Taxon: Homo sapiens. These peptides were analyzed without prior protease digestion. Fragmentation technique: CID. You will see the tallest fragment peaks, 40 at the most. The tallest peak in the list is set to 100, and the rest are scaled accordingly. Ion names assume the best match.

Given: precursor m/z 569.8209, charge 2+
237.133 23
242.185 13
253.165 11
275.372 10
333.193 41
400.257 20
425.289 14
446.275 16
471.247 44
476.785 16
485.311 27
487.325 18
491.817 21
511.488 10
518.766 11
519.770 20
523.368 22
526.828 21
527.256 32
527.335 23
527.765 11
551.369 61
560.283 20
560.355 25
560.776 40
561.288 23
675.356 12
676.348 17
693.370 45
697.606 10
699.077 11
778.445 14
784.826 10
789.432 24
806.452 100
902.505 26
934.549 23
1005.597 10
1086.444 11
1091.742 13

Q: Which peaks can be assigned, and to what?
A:
333.193  y2 +KW
446.275  y3 +I
902.505  y7
237.133  b2 +HV
693.370  b6
806.452  b7 +I
934.549  b8 +K
675.356  b6-H2O
676.348  b6-NH3
789.432  b7-NH3

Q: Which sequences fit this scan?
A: HVQNTIIKW
Reliability: 0.98

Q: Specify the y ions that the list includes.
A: y2, y3 and y7.